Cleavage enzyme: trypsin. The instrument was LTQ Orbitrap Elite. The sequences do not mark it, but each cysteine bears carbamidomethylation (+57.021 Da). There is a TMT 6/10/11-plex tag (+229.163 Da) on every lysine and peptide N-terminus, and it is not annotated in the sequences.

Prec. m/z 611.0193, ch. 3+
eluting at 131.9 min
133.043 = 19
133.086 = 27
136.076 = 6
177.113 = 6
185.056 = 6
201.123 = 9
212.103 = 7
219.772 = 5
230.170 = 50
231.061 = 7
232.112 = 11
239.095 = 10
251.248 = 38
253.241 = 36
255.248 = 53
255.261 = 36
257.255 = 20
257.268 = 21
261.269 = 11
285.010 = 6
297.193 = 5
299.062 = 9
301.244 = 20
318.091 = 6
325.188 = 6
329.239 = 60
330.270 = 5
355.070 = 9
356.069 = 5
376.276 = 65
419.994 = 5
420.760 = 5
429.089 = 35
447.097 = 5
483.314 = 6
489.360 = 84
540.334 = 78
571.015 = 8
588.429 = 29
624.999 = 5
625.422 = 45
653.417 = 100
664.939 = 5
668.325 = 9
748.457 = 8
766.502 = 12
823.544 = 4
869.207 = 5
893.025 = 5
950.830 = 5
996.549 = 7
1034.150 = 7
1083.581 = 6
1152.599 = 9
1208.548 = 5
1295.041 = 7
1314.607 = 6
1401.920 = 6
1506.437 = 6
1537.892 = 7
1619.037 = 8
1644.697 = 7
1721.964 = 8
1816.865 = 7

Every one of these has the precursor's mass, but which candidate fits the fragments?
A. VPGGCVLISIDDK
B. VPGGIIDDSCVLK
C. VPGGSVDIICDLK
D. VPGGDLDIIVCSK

It is B, VPGGIIDDSCVLK.

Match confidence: high
Peak labels: 133.043 = C(cam) immonium | 212.103 = int(PGG) | 230.170 = cleaved tag | 231.061 = int(DD) | 301.244 = a1 | 318.091 = int(DDS) | 325.188 = int(PGGI) | 329.239 = b1 | 376.276 = y1 | 483.314 = b3 | 489.360 = y2 | 540.334 = b4 | 588.429 = y3 | 625.422 = a5 | 653.417 = b5 | 748.457 = y4 | 766.502 = b6 | 996.549 = b8 | 1083.581 = b9